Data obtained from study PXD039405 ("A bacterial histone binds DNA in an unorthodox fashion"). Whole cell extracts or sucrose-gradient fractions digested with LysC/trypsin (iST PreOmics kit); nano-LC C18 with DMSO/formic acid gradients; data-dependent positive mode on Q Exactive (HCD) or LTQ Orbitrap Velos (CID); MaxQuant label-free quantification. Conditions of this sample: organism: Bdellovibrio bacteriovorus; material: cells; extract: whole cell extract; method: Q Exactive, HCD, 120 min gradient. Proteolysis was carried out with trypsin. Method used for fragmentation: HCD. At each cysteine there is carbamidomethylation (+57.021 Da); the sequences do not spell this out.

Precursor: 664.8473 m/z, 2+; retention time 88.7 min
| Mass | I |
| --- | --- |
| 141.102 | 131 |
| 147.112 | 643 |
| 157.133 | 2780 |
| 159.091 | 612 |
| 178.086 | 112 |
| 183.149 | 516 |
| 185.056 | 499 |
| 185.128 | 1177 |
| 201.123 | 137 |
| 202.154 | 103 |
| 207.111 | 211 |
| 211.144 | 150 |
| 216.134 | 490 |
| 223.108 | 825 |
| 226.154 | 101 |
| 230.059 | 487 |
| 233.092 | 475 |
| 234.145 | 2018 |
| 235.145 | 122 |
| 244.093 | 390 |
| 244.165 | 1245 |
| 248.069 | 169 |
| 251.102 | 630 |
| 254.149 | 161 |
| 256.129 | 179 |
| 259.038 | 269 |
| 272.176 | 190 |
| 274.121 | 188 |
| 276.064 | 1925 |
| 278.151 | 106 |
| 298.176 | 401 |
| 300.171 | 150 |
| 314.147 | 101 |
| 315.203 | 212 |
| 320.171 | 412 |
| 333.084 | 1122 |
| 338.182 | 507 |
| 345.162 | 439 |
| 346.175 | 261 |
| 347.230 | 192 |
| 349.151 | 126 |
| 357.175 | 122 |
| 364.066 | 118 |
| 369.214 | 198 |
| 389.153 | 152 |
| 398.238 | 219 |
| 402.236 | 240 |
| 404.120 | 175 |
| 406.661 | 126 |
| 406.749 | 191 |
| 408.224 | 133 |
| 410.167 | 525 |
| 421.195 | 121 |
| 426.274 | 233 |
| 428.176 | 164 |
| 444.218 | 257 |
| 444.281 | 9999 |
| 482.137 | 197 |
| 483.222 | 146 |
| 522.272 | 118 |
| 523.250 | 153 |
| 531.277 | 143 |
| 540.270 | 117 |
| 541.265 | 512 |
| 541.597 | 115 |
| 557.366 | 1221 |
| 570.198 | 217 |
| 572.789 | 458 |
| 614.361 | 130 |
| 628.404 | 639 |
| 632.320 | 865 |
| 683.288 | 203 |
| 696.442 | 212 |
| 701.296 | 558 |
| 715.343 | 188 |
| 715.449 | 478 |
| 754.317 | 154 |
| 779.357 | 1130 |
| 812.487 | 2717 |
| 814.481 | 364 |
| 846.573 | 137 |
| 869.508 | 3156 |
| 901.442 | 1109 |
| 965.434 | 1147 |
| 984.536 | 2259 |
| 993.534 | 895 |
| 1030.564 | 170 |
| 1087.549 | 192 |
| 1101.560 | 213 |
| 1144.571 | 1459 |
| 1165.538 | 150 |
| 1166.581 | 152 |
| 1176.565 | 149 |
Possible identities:
1) ALCDGPSALPLSK (99%)
PTMs: only the fixed ones
Formula: C57H97N15O19S
Monoisotopic mass: 1327.6806 Da
Matched intensity: 64%
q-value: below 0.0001
Organism: Bdellovibrio bacteriovorus
Neutral mass: 1327.680 Da
Stretches of unproven order: A1-L2, P6-S7
Annotation: 147.112 (y1+), 234.145 (y2+), 347.230 (y3+), 444.281 (y4+), 557.366 (y5+), 628.404 (y6+), 812.487 (y8+), 406.749 (y8++), 869.508 (y9+), 984.536 (y10+), 1144.571 (y11+), 572.789 (y11++), 185.128 (b2+), 345.162 (b3+), 701.296 (b7+), 216.134 (y2-H2O+), 426.274 (y4-H2O+), 398.238 (y8-NH3++), 683.288 (b7-H2O+), 754.317 (b8-H2O+), 157.133 (a2+), 183.149 (int LP-CO), 201.123 (int LS), 211.144 (int LP), 248.069 (int CD-CO), 256.129 (int PSA), 274.121 (int LC), 276.064 (int CD), 298.176 (int PLS), 333.084 (int CDG), 369.214 (int PSAL)